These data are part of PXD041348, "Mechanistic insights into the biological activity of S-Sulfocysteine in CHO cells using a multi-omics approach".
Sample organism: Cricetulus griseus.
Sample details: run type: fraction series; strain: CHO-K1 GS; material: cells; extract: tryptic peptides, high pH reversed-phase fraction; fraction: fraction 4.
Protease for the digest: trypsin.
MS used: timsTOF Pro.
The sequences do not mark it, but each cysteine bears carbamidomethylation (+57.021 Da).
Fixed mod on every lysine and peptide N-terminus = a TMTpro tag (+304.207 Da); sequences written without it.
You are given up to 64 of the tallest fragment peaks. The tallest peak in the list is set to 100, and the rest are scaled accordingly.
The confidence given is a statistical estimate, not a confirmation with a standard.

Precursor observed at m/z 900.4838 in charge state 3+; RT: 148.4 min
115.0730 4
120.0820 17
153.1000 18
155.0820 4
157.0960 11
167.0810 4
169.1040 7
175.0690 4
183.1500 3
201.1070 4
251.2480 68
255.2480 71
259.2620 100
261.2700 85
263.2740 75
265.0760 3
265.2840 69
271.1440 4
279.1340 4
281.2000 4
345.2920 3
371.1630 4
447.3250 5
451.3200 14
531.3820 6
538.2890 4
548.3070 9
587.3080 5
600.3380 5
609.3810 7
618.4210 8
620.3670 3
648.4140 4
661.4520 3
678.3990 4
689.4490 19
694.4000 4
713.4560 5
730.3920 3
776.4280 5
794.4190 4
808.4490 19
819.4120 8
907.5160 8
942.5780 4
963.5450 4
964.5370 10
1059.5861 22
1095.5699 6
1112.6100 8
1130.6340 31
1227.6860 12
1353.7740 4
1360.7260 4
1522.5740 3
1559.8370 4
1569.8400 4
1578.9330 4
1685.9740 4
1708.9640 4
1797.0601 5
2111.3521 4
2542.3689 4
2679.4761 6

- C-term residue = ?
  Lysine (K).

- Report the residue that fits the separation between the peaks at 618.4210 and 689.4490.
  gap=71.0280; residue=alanine (A); residue mass=71.0371

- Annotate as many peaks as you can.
  y1 +K = 451.3200 | y3 +QD = 694.4000 | y4 +N = 808.4490 | y5 +V = 907.5160 | y6 +G = 964.5370 | y7 +M = 1095.5699 | b2 +II = 531.3820 | b3 +S = 618.4210 | b4 +A = 689.4490 | b8 = 1059.5861 | b9 +A = 1130.6340 | b10 +P = 1227.6860 | b9-H2O = 1112.6100 | a4 = 661.4520 | imm(F) = 120.0820

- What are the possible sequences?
  * IISAPSADAPMFVMGVNQDK (99%)

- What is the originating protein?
  Glyceraldehyde-3-phosphate dehydrogenase (GAPDH, P17244), residues 118 to 137 (shared; other genes: 7).

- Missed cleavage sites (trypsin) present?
  The peptide contains none.

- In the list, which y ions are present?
  y1, y3, y4, y5, y6 and y7.

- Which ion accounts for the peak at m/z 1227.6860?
  That peak, m/z 1227.6860, is b10: the first 10 residues (IISAPSADAP), charge 1+.